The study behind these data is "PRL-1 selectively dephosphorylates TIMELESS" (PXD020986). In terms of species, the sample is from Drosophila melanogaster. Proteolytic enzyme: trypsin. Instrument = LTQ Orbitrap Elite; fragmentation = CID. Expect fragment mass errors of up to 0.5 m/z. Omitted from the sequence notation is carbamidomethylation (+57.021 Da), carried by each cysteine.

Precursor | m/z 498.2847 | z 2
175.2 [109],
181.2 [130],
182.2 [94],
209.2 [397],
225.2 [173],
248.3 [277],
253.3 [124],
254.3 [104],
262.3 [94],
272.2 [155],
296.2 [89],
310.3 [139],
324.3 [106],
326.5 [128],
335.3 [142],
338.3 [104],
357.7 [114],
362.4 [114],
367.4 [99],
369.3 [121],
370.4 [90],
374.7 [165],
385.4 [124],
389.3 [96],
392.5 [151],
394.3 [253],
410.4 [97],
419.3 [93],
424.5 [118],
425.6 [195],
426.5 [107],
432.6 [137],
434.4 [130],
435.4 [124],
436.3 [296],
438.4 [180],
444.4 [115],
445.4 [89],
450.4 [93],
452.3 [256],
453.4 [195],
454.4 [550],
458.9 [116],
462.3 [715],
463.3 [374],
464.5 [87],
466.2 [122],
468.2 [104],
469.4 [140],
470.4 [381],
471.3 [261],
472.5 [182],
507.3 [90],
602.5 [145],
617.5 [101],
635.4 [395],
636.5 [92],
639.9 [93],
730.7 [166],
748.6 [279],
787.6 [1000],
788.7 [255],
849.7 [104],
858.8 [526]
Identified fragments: {"y(5)": 602.5, "y(7)": 787.6, "y(8)": 858.8, "b(2)": 209.2, "b(4)": 394.3, "b(5)": 507.3, "b(6)": 635.4, "b(7)": 748.6, "b(6)-H2O": 617.5, "a(2)": 181.2, "y(2) or b(3)-H2O": 248.3, "b(6) iso1": 636.5, "y(7) iso1": 788.7}
Possible identities: {"HAGQLQLTK": 0.99}
Molecular formula: C43H74N14O13
Theoretical neutral mass: 994.5560 Da
Explained intensity: 32%
Bond coverage: 6 of 8
Taxon: Drosophila melanogaster
Peptide ends: one end was not made by the enzyme
Order taken from the database: G3-Q4, T8-K9